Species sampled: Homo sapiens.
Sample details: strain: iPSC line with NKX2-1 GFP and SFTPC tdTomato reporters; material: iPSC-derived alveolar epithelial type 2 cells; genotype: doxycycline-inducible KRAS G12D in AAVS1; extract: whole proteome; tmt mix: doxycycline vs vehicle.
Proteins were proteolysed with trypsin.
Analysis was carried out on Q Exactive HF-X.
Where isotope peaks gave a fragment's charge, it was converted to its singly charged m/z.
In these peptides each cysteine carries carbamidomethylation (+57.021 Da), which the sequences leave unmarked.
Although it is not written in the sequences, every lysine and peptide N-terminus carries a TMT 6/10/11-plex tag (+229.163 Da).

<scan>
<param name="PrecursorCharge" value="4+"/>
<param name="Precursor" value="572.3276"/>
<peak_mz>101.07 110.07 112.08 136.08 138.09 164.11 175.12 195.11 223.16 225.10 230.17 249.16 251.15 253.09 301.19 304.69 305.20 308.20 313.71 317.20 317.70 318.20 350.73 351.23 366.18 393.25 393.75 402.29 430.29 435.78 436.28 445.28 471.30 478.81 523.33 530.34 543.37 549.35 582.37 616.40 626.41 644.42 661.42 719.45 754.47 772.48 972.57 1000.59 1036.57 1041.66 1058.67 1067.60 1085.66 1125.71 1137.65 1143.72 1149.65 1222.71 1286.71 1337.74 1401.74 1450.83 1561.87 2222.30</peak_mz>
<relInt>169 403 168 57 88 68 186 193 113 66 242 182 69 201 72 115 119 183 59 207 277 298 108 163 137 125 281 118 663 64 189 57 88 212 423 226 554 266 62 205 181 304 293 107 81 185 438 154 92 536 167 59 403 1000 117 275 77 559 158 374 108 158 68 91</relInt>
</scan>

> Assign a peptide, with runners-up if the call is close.
SILTQIDHILM[Oxidation]DKER [99%]

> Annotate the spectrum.
175.12 [y1], 661.42 [y3], 1036.57 [y6], 1149.65 [y7], 1286.71 [y8], 1401.74 [y9], 317.20 [b1], 430.29 [b2], 543.37 [b3], 644.42 [b4], 772.48 [b5], 1000.59 [b7], 1137.65 [b8], 972.57 [y6-64], 1085.66 [y7-64], 1222.71 [y8-64], 1337.74 [y9-64], 1450.83 [y10-64], 626.41 [b4-18], 754.47 [b5-18], 402.29 [a2], 366.18 [internal IDH], 101.07 [immonium Q], 110.07 [immonium H], 230.17 [whole tag]

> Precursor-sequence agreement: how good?
Theoretical m/z = 572.3278, thus error = -0.3 ppm.

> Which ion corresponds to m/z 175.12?
That's y1 at m/z 175.12, in other words the last residue (R), charge 1+.